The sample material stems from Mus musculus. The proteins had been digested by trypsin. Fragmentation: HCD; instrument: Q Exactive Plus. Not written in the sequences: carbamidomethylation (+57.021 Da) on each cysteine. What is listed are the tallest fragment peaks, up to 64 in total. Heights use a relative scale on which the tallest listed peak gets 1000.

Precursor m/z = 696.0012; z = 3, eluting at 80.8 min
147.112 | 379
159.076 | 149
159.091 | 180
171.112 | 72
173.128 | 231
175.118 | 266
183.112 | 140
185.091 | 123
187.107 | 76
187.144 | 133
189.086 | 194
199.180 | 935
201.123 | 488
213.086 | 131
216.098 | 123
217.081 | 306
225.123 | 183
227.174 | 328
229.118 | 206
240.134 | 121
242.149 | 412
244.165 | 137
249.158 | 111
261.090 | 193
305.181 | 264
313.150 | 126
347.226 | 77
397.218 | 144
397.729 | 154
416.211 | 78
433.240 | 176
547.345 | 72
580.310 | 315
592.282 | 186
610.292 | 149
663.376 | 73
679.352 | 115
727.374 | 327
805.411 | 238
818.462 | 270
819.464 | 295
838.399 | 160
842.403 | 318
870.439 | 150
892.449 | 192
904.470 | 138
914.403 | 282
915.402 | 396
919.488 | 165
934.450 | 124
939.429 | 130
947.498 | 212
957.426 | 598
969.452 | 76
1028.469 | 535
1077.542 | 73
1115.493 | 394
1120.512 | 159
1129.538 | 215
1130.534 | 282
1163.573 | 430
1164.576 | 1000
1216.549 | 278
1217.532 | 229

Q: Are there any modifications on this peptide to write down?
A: No.

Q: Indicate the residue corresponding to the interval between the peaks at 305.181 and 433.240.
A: For a gap of 128.059, the match is glutamine (Q), with residue mass 128.059.

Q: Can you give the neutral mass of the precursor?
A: The expression (m/z − 1.00728) × 3 evaluates to 2084.982 Da.

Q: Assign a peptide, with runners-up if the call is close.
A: LQKPSQGMTSADDFFQGTK
Confidence: 99%
Competing matches: -

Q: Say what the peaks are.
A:
mz,ion
957.426,y8
1028.469,y9
242.149,b2
1115.493,y10
147.112,y1
727.374,y6
842.403,y7
580.310,y5
914.403,y17-NH3++
1216.549,y11
305.181,y3
225.123,b2-NH3
433.240,y4
870.439,b8
939.429,y8-H2O
313.150,internal PSQ
416.211,y4-NH3

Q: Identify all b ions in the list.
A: b2 and b8.

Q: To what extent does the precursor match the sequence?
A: The calculated m/z equals 696.0018; accordingly, the error equals -0.9 ppm.